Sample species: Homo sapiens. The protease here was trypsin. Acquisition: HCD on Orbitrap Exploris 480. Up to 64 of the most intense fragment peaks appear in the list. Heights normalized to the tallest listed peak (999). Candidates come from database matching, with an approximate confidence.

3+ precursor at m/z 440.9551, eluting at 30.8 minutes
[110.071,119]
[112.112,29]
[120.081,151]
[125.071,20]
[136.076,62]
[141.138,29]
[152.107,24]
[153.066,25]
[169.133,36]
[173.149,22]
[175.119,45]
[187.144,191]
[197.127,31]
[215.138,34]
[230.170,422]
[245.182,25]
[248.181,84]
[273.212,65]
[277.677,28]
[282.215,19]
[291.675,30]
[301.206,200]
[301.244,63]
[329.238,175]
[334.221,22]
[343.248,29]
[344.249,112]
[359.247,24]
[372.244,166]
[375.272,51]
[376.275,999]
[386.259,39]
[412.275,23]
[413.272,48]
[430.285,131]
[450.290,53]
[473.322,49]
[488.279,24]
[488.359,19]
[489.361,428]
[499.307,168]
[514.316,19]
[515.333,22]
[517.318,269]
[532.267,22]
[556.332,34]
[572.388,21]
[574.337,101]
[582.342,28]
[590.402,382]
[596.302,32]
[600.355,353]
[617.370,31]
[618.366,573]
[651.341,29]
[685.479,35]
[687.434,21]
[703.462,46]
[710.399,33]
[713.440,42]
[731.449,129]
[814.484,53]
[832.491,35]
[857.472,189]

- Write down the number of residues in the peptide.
  8 residues long.

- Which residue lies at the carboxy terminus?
  It is lysine (K).

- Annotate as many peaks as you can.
  376.28 y1 +K(+229.16); 489.36 y2 +I; 245.18 y2 2+; 590.40 y3 +T; 329.24 b1 +(+229.16)-V; 430.29 b2 +T; 517.32 b3 +S; 618.37 b4 +T; 731.45 b5 +L; 832.49 b6 +T; 359.25 y1-NH3; 685.48 y4-H2O; 343.25 y4-H2O 2+; 412.28 b2-H2O; 499.31 b3-H2O; 600.36 b4-H2O; 713.44 b5-H2O; 814.48 b6-H2O; 301.24 a1; 187.14 int(TL-CO); 197.13 int(TL-H2O); 215.14 int(TL); 230.17 tag ion

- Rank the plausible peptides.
  (+229.16)-VTSTLTIK(+229.16)
Match probability: 0.99

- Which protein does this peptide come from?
  Immunoglobulin heavy constant mu (IGHM, P01871), residues 178 to 185; the same sequence is also encoded elsewhere (other genes: 1).